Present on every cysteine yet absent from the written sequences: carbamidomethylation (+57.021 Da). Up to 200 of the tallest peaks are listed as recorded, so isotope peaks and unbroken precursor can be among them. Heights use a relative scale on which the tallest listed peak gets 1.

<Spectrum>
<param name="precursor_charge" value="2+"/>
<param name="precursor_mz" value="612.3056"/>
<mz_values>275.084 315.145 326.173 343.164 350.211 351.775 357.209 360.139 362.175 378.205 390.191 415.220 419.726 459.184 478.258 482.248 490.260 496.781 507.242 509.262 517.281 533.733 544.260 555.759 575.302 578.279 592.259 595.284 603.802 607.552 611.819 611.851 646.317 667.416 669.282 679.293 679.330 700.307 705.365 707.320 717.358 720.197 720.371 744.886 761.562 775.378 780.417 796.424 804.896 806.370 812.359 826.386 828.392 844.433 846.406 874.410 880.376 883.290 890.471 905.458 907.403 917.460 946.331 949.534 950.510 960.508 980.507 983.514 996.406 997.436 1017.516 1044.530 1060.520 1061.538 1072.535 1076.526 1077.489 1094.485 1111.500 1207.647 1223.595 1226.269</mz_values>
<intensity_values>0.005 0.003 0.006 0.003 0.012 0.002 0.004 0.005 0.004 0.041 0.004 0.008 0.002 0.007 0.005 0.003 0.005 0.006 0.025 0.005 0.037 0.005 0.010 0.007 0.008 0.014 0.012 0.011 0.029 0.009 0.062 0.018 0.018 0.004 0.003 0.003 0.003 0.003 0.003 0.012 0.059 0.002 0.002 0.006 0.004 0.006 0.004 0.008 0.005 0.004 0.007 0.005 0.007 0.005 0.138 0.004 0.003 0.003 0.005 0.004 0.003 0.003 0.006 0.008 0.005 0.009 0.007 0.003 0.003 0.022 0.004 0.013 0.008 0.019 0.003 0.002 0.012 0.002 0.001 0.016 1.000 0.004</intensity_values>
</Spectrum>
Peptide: YK[hydroxyisobutyryl]EAEPLCK (prob. 85%)
PTMs: hydroxyisobutyrylation on K2; Precursor mass error: +5.1 ppm; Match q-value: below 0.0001; Neutral mass: 1222.597 Da
Annotation:
1223.595 precursor+
846.406 y7+
717.358 y6+
378.205 b2+
517.281 y4+
507.242 b3+
646.317 y5+
578.279 b4+
350.211 a2+
707.320 b5+
1077.489 b8+
544.260 internal K[hydroxyisobutyryl]EAE
1060.520 y8+
415.220 internal K[hydroxyisobutyryl]EA
828.392 y7-H2O+
679.330 a5+
917.460 b7+
315.145 y5-NH3++

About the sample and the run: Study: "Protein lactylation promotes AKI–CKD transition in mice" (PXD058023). Species: Mus musculus. Experimental condition: material: kidney. The digestion used trypsin. Run on timsTOF Pro. These are deconvoluted peaks, so an ion of higher charge, the precursor included, can appear at its 1+ m/z.